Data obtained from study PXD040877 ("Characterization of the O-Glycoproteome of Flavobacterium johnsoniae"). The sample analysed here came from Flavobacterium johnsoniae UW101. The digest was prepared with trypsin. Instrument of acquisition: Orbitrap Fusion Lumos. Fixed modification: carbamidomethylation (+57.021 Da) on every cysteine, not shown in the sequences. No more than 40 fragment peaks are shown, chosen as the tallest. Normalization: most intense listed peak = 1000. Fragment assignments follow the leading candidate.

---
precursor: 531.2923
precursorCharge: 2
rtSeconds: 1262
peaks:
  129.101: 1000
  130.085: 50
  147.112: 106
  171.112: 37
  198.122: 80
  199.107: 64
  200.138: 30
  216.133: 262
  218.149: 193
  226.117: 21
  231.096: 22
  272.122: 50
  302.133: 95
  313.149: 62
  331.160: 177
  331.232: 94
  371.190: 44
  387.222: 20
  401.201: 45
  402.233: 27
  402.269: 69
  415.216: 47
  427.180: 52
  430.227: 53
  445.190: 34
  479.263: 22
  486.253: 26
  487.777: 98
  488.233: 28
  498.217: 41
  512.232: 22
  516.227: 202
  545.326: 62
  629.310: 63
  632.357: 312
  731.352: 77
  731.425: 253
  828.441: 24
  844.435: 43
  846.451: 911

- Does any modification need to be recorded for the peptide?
  Yep: methylation on E6.

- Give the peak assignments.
    129.101 y1-H2O
  846.451 y8
  632.357 y6
  216.133 b2
  731.425 y7
  218.149 y2
  331.160 b3
  147.112 y1
  487.777 y9++
  302.133 int DVS
  331.232 y3
  198.122 b2-H2O
  731.352 b7
  402.269 y4
  199.107 b2-NH3
  313.149 b3-H2O
  545.326 y5
  430.227 b4
  130.085 y1-NH3
  415.216 y8-NH3++
  401.201 int VSE[Methyl]A
  844.435 b8
  445.190 int DVSE[Methyl]
  200.138 y2-H2O
  402.233 a4
  828.441 y8-H2O
  231.096 int SE[Methyl]
  479.263 y9-NH3++

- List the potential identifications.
  SKDVSE[Methyl]AIAK
Reliability: 90%
Also possible: n/a

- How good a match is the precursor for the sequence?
  The calculated m/z comes out at 531.2955, for an error of -6.0 ppm.

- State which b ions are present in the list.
  b2, b3, b4, b7 and b8.

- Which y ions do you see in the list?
  y1, y2, y3, y4, y5, y6, y7, y8 and y9.

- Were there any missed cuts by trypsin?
  n = 1; after K2.